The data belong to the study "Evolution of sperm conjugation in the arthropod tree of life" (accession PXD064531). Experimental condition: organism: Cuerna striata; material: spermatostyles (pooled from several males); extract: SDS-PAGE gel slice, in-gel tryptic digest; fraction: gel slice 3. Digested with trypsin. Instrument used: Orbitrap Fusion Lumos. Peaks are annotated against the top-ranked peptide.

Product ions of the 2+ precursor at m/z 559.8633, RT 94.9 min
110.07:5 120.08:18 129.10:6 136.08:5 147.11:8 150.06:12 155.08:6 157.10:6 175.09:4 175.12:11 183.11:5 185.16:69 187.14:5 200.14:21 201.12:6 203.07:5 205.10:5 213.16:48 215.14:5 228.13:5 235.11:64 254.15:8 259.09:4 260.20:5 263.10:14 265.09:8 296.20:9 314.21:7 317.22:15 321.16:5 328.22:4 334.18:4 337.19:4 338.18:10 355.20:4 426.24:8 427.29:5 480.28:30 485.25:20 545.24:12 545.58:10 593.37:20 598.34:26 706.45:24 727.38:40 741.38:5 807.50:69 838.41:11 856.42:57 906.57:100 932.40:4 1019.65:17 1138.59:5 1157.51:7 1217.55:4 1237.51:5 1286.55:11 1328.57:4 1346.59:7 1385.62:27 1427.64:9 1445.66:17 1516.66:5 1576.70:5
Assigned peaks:
906.57,y8
185.16,a2
807.50,y7
213.16,b2
480.28,y4
706.45,y6
593.37,y5
1019.65,y9
317.22,y3
296.20,internal-LVT-18
147.11,y1
314.21,internal-LVT
129.10,y1-18
201.12,internal-VT
427.29,internal-LVTL
260.20,y2
183.11,internal-VT-18
136.08,immonium Y
215.14,internal-TL
187.14,internal-TL-28
334.18,internal-LYG
328.22,internal-TLL
Match: VLVTLLYGLK
Assignment confidence: very high
PTMs: none
Formula: C55H95N11O13
Bond coverage: 9 of 9
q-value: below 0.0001
Residues whose order the peaks leave open: none
Probable co-eluting peptide: DFEELFYR [z=2] - y1 175.12, b2 263.10, y2 338.18, y3 485.25, y4 598.34, y5 727.38, y6 856.42